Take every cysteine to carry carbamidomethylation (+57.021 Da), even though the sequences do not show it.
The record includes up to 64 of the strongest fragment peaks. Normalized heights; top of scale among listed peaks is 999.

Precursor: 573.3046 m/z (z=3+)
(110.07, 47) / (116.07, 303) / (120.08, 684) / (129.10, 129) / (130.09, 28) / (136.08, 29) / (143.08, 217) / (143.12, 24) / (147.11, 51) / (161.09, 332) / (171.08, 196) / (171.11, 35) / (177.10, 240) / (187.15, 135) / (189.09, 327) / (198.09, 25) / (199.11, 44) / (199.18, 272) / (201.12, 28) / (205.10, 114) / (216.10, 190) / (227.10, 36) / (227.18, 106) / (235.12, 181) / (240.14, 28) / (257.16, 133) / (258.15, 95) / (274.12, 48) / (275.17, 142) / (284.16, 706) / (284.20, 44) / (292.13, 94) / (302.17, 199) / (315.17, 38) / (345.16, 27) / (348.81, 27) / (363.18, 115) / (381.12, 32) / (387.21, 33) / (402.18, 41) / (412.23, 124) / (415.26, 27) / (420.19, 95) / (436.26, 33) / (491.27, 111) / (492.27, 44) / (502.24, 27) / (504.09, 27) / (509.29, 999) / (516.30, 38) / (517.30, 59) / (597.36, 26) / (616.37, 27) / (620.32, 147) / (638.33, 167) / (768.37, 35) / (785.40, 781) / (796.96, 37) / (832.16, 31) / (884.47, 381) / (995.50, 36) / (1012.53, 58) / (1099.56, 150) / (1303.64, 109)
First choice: STIIGFSQVFEPHQK [very high]
Elemental formula: C79H120N20O23; Taxon: Homo sapiens; Precursor neutral mass: 1716.892 Da
Peaks accounted for: y1 147.11 | y2 275.17 | y3 412.23 | y4 509.29 | y5 638.33 | y6 785.40 | y7 884.47 | y8 1012.53 | y9 1099.56 | y11 1303.64 | b2 189.09 | b3 302.17 | b4 415.26 | y1-H2O 129.10 | y1-NH3 130.09 | y2-H2O 257.16 | y2-NH3 258.15 | y5-H2O 620.32 | y6-NH3 768.37 | y8-NH3 995.50 | b2-H2O 171.08 | b3-H2O 284.16 | a2 161.09 | internal IG-CO 143.12 | internal IG 171.11 | internal GF-CO 177.10 | internal SQ-H2O 198.09 | internal EP-CO 199.11 | internal II-CO 199.18 | internal GF 205.10 | internal SQ 216.10 | internal EP 227.10 | internal II 227.18 | internal PH 235.12 | internal GFS-H2O 274.12 | internal GFS 292.13 | internal SQV 315.17 | internal PHQ 363.18 | internal GFSQ 420.19 | imm H 110.07 | imm F 120.08

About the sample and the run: The sample material stems from Homo sapiens. Fragmented using HCD.